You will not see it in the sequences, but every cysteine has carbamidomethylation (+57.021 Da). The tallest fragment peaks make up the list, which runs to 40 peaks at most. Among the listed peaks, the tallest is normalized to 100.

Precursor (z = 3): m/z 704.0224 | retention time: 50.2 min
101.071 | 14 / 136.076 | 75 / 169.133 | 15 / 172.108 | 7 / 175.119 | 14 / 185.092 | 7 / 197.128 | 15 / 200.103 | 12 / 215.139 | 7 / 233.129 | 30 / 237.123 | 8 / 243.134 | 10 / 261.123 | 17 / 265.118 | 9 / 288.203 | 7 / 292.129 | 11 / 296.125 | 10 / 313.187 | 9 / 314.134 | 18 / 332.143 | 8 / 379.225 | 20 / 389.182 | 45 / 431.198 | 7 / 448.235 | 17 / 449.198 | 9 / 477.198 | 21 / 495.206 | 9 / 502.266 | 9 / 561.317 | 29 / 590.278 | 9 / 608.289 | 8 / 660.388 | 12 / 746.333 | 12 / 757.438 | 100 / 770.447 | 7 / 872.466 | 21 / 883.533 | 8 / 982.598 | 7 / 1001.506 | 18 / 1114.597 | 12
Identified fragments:
175.12  y1 +R
288.20  y2 +L
448.24  y3 +C
561.32  y4 +L
660.39  y5 +V
757.44  y6 +P
379.23  y6(2+)
872.47  y7 +D
1001.51  y8 +E
1114.60  y9 +L
332.14  b3 +ETT
495.21  b4 +Y
608.29  b5 +I
314.13  b3-H2O
477.20  b4-H2O
590.28  b5-H2O
169.13  internal PV-CO
197.13  internal PV
215.14  internal LE-CO
233.13  internal PY-CO
237.12  internal TY-CO
243.13  internal LE
261.12  internal PY
265.12  internal TY
292.13  internal YQ
389.18  internal PYQ
502.27  internal IPYQ
746.33  internal PYQLED
101.07  Q immonium
136.08  Y immonium
ID: ETTYIPYQLEDPVLCLR (0.99)
Precursor error: +0.1 ppm | Matched intensity: 88% | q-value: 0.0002 | From protein: Alpha-2-macroglobulin isoform X1 (LOC106612536, A0ABM3FAW8) | Position in protein: 642-658 | Organism: Salmo salar

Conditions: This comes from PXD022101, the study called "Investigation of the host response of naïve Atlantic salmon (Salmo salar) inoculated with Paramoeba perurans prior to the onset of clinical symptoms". In terms of species, the sample is from Salmo salar. The sample: material: blood serum. Enzymatic digestion was performed using trypsin. Mass spectrometer Q Exactive, fragmentation HCD.